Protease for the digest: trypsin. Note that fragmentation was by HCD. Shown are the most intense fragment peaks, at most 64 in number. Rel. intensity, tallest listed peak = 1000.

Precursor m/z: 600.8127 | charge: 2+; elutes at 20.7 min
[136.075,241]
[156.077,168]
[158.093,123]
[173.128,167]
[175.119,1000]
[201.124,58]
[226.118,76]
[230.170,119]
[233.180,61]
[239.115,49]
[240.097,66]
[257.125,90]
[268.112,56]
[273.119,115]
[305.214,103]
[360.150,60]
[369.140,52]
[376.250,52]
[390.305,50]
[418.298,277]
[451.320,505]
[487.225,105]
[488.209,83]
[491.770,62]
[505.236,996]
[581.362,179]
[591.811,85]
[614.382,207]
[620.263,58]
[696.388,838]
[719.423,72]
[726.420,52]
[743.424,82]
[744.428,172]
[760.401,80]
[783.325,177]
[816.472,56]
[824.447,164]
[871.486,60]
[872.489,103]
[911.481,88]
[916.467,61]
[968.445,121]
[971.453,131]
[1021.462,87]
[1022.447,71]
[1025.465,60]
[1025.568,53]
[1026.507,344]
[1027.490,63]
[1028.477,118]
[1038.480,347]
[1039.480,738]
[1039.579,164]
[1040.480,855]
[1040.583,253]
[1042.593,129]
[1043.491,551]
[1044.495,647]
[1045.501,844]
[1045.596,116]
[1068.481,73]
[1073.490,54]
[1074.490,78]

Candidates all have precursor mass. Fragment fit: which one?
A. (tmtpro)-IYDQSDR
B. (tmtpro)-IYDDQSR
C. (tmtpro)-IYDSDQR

The answer is A, (tmtpro)-IYDQSDR. A count of matched b and y ions gives 10 for A, 8 for B and 8 for C.

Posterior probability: 0.99
Fragment ions: imm(Y) (136.075); y1-NH3+ (158.093); y1+ (175.119); y2-NH3+ (273.119); tag ion (305.214); y3-NH3+ (360.150); a1+ (390.305); b1+ (418.298); y4-H2O+ (487.225); y4-NH3+ (488.209); y4+ (505.236); b2+ (581.362); precursor-H2O++ (591.811); y5+ (620.263); b3+ (696.388); y6+ (783.325); b4+ (824.447); b5+ (911.481); b6+ (1026.507)